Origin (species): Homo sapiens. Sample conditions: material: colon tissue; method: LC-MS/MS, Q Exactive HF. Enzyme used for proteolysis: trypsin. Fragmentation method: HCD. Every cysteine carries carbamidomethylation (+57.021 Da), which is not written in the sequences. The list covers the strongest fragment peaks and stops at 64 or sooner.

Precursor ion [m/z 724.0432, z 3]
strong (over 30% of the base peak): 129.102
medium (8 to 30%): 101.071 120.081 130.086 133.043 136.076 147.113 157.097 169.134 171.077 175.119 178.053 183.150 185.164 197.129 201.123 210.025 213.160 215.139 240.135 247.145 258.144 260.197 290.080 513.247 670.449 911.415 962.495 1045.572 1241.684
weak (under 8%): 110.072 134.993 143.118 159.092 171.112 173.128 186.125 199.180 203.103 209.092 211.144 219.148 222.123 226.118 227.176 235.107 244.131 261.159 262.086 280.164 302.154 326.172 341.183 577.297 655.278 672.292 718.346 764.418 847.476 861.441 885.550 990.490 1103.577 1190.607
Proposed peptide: EKNDGEKQPVCTNPLSILK
Probability: 0.90
Other possibilities: nothing close
PTMs: only the fixed ones; Monoisotopic mass: 2169.1100 Da; Mass error: -1.0 ppm; Backbone bonds with an ion: 7 of 18; From protein: CTTNBP2 N-terminal-like protein (CTTNBP2NL, Q9P2B4); Protein positions: 66-84; Taxon: Homo sapiens; Neutral mass: 2169.108 Da
Marked peaks: y(1)+ (147.113), y(2)+ (260.197), y(6)+ (670.449), y(8)+ (885.550), y(9)+ (1045.572), y(11)+ (1241.684), b(2)+ (258.144), y(1)-H2O+ (129.102), y(1)-NH3+ (130.086), b(2)-H2O+ (240.135), b(4)-H2O++ (235.107), b(8)-H2O+ (911.415), Imm-Q (101.071), Imm-C(cam) (133.043)